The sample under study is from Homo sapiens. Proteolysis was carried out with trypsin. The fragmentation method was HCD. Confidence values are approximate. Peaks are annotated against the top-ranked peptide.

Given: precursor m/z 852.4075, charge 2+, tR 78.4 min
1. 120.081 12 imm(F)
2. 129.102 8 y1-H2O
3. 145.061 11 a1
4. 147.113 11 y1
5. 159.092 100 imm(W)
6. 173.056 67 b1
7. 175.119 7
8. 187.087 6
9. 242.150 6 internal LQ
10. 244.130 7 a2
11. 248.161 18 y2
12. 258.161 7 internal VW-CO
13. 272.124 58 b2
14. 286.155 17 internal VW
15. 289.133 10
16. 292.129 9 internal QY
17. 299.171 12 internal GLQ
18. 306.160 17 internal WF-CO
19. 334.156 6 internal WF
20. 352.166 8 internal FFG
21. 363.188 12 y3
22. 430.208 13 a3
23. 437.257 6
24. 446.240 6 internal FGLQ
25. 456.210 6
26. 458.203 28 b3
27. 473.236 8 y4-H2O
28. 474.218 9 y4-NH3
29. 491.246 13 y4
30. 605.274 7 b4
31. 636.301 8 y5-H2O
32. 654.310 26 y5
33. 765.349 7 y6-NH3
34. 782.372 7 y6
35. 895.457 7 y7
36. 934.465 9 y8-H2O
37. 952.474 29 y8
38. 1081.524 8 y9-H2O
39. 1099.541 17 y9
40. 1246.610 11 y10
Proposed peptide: [Carbamyl]-EVWFFGLQYQDTK, 99%
Mods: carbamylation on the N-terminus | Calculated monoisotopic mass: 1702.7991 Da | Mass error: +0.8 ppm | Matched intensity: 95% | Bond coverage: 12 of 12 | Source protein: Moesin (MSN, P26038) | Organism: Homo sapiens | Stretches of unproven order: none